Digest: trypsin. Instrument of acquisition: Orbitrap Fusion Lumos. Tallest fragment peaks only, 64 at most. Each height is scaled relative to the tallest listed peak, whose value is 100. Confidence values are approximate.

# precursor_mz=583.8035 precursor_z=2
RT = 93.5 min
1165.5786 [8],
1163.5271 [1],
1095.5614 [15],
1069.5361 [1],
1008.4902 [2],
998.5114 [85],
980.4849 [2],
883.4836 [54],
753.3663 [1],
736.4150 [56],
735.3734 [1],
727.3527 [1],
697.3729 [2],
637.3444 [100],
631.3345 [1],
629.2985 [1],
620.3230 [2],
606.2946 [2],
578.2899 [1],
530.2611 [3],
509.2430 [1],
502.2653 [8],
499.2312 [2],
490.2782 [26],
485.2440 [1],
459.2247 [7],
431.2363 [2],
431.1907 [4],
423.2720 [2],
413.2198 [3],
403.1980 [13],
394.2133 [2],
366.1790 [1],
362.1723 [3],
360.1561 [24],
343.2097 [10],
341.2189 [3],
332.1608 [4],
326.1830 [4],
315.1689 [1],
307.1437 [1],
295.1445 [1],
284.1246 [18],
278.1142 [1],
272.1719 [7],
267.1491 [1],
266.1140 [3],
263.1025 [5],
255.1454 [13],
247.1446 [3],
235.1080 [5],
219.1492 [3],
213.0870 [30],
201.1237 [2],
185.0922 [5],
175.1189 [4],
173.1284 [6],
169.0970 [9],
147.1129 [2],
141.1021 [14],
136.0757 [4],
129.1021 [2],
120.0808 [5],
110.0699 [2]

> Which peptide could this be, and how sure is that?
APDFVFFAPR
Confidence: near certain
Other candidates: none in contention

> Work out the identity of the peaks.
[(120.0808, "immonium F"), (141.1021, "a2"), (169.0970, "b2"), (175.1189, "y1"), (185.0922, "int. PD-28"), (213.0870, "int. PD"), (219.1492, "int. FV-28"), (235.1080, "int. DF-28"), (247.1446, "int. FV"), (255.1454, "y2-17"), (263.1025, "int. DF"), (266.1140, "b3-18"), (267.1491, "int. FF-28"), (272.1719, "y2"), (284.1246, "b3"), (295.1445, "int. FF"), (326.1830, "y3-17"), (343.2097, "y3"), (360.1561, "int. PDF"), (362.1723, "int. DFV"), (366.1790, "int. FFA"), (394.2133, "int. FVF"), (403.1980, "a4"), (431.1907, "b4"), (459.2247, "int. PDFV"), (490.2782, "y4"), (502.2653, "a5"), (509.2430, "int. DFVF"), (530.2611, "b5"), (606.2946, "int. PDFVF"), (620.3230, "y5-17"), (637.3444, "y5"), (736.4150, "y6"), (753.3663, "int. PDFVFF"), (883.4836, "y7"), (998.5114, "y8"), (1095.5614, "y9")]

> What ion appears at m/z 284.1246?
Peak m/z 284.1246 -> b3: the first 3 residues (APD), charge 1+.

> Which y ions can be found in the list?
y1, y2, y3, y4, y5, y6, y7, y8 and y9.